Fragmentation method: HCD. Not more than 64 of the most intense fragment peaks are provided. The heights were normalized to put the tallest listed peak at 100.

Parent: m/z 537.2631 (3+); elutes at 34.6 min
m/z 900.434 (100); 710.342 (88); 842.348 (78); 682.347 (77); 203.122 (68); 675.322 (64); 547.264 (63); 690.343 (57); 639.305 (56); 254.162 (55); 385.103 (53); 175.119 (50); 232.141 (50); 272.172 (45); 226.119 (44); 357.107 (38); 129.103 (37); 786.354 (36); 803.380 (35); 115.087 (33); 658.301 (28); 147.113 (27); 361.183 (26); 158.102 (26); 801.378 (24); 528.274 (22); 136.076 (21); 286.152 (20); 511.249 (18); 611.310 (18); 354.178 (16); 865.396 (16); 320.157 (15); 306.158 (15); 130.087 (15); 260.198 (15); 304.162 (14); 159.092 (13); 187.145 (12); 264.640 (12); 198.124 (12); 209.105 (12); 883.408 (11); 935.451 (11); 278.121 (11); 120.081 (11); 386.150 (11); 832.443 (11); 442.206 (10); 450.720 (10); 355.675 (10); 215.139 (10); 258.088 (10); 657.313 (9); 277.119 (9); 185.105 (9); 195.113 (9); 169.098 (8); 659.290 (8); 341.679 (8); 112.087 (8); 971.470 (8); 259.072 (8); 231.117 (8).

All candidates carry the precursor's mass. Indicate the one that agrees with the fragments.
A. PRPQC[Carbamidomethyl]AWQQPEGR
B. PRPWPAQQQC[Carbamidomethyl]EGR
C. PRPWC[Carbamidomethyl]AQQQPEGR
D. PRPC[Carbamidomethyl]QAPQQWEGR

(D)
The counts of b and y ions that match are 11 for A, 4 for B, 4 for C and 16 for D.

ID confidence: 99%
Assignments: 112.09 is immonium R-NH3, 159.09 is immonium W, 169.10 is int. AP, 175.12 is y1, 198.12 is int. PQ-CO, 226.12 is int. PQ, 232.14 is y2, 254.16 is b2, 320.16 is b5^2+, 354.18 is int. PQQ, 355.68 is b6^2+, 361.18 is y3, 386.15 is int. PC[Carbamidomethyl]Q, 442.21 is y7-NH3^2+, 450.72 is y7^2+, 511.25 is b4, 547.26 is y4, 611.31 is a5, 639.31 is b5, 657.31 is y5-H2O, 658.30 is y5-NH3, 675.32 is y5, 682.35 is a6, 710.34 is b6, 786.35 is y6-NH3, 803.38 is y6, 883.41 is y7-NH3, 900.43 is y7, 935.45 is b8, 971.47 is y8